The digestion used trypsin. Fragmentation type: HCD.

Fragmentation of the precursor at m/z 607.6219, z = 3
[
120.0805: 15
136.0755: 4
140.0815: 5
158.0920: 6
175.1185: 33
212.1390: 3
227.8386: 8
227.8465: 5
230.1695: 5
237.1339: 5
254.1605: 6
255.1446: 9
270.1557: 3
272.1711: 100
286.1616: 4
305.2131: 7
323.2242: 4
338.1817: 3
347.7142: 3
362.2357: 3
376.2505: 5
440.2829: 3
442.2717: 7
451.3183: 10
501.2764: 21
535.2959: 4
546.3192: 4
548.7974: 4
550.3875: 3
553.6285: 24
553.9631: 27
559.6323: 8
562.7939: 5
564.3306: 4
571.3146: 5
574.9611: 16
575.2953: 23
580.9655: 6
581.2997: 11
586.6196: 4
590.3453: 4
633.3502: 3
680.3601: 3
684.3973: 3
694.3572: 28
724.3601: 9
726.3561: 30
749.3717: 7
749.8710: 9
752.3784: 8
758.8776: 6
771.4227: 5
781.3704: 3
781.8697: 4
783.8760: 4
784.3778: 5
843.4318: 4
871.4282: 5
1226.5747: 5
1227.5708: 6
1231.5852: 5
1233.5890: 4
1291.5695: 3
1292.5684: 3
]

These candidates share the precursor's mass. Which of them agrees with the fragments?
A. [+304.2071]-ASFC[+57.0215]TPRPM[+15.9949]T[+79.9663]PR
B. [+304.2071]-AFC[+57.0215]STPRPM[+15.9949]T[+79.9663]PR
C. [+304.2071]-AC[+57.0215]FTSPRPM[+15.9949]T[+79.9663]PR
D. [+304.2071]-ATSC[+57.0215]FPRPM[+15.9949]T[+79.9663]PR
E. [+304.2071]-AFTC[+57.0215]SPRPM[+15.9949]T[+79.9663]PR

Answer: D

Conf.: almost certain, 99%
Peaks accounted for:
y1	175.1185
y2	272.1711
b1	376.2505
b3	564.3306
b4	724.3601
b5	871.4282
b7++	562.7939
y1-NH3	158.0920
y2-H2O	254.1605
y2-NH3	255.1446
b3-H2O	546.3192
b10-H3PO4++	726.3561
a5	843.4318
p-H3PO4+++	574.9611
imm(F)	120.0805
cleaved tag	305.2131
p-H3PO4+++ 13C	575.2953